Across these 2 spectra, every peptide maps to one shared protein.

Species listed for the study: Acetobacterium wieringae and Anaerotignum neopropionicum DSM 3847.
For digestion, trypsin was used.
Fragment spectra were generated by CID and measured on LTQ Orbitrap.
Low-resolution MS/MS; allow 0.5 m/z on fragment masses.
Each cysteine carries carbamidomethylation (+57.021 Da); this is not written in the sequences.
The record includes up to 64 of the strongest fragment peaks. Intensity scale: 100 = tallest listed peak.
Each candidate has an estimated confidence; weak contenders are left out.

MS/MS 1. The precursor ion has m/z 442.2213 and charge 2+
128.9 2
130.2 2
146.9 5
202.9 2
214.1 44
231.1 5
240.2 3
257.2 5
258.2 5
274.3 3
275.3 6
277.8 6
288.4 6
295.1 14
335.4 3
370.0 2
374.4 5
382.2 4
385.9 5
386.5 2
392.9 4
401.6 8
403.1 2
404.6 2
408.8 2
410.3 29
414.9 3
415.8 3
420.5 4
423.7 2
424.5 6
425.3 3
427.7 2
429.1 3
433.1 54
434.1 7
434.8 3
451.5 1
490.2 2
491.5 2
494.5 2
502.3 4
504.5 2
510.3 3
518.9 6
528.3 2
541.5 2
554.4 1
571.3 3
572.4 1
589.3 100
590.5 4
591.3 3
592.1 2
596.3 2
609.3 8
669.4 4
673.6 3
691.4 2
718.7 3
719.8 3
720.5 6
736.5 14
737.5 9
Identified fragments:
- 257.2: y2-H2O
- 275.3: y2
- 295.1: b2
- 374.4: y3
- 382.2: b3
- 433.1: precursor-H2O(2+)
- 502.3: y4
- 510.3: b4
- 571.3: y5-H2O
- 589.3: y5
- 590.5: y5+i
- 609.3: b5
- 736.5: y6
Possible identities:
#1 FM(ox)SQVQK	99%

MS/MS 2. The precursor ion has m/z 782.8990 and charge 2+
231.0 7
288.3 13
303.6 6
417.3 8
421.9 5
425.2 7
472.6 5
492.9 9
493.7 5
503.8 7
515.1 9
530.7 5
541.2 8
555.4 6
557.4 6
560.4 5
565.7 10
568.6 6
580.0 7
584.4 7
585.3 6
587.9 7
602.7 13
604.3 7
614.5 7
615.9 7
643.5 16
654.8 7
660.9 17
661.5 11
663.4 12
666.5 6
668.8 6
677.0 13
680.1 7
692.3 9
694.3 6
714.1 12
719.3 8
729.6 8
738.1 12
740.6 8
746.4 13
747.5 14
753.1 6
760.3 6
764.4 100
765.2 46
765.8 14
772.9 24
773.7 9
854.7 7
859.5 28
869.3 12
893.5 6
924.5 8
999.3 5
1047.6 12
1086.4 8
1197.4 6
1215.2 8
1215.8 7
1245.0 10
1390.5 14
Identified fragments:
- 231.0: b2-H2O
- 288.3: y2
- 417.3: y3
- 643.5: y5
- 859.5: y7
- 1215.8: y10
Possible identities:
#1 M(ox)TTENLSELLEIR	99%

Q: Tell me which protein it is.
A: Lysine--tRNA ligase (lysS, A0ABY6HCP5, Acetobacterium wieringae).

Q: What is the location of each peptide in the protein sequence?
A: MTTENLSELLEIR (1-13), FMSQVQK (423-429).

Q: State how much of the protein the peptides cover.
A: The covered part amounts to 20 of 488 residues (4%).